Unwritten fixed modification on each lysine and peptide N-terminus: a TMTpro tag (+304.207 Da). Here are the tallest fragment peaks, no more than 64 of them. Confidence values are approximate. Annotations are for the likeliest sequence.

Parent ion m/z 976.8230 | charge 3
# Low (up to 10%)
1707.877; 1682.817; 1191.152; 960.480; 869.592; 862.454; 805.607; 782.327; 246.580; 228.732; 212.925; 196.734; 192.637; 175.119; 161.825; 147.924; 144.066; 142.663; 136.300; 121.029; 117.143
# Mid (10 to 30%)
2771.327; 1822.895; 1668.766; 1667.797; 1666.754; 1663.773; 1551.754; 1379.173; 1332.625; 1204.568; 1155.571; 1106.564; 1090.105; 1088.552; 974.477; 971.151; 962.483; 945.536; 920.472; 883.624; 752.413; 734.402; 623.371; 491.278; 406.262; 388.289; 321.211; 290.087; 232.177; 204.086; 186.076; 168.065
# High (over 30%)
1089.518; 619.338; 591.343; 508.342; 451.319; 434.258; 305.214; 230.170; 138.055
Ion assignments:
mz,ion
619.338,b3
508.342,y2
1089.518,b7
434.258,b1
591.343,a3
305.214,intact tag
451.319,y1
752.413,y4
491.278,b2
623.371,y3
1332.625,y9-H2O
1822.895,b11
1204.568,y8-NH3
1106.564,y7
406.262,a1
1088.552,y7-H2O
1155.571,y15^2
974.477,b6
971.151,p-NH3^3
734.402,y4-H2O
920.472,y11^2
1707.877,b10
Ranked matches:
1. EGQPEEDGKEDQPEEDGK (confidence 98%)
Mods: only the fixed ones; Formula: C104[13C]21H197N25[15N]6O48; Monoisotopic mass: 2927.4454 Da; Protein match: High mobility group nucleosome-binding domain-containing protein 5 (Hmgn5, Q9JL35); Position in protein: 309-326; Precursor neutral mass: 2927.447 Da; Order taken from the database: P4-E6, G8-E10, Q12-E14

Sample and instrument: The sample originates from Mus musculus. Recorded for this sample: strain: C57BL/6J; genotype: wild type; mixed in run: ages 6, 15, 24 and 30 months. The proteins were cleaved with trypsin. Spectra from Orbitrap Fusion Lumos.